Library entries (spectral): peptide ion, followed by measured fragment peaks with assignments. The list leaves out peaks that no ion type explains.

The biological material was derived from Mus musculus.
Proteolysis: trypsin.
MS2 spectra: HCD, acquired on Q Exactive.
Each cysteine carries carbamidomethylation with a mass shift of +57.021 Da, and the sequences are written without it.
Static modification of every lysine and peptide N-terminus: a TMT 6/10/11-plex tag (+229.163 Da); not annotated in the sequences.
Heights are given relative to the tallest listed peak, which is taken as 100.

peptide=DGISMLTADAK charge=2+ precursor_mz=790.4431
230.17 ... 65 "whole tag"
345.20 ... 32 "b1"
374.22 ... 5 "a2"
376.28 ... 25 "y1"
402.22 ... 36 "b2"
447.31 ... 100 "y2"
487.31 ... 33 "a3"
515.30 ... 25 "b3"
562.34 ... 12 "y3"
574.34 ... 5 "a4"
584.32 ... 8 "b4-H2O"
602.34 ... 27 "b4"
633.38 ... 9 "y4"
705.38 ... 8 "a5"
715.36 ... 8 "b5-H2O"
733.38 ... 22 "b5"
734.43 ... 13 "y5"
846.46 ... 18 "b6"
847.51 ... 5 "y6"
947.51 ... 8 "b7"
1065.58 ... 9 "y8"
1133.57 ... 17 "b9"
1235.68 ... 5 "y10"
Conf.: 0.99

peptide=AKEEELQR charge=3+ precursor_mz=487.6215
102.06 ... 20 "imm(E)"
112.09 ... 15 "imm(R-NH3)"
158.09 ... 19 "y1-NH3"
175.12 ... 100 "y1"
230.17 ... 85 "whole tag"
301.21 ... 17 "b1"
329.74 ... 12 "b2^2"
394.26 ... 19 "b3^2"
416.26 ... 25 "y3"
458.78 ... 52 "b4^2"
523.30 ... 91 "b5^2"
545.30 ... 21 "y4"
579.84 ... 20 "b6^2"
616.35 ... 16 "internal-KEE"
674.35 ... 12 "y5"
Conf.: 0.99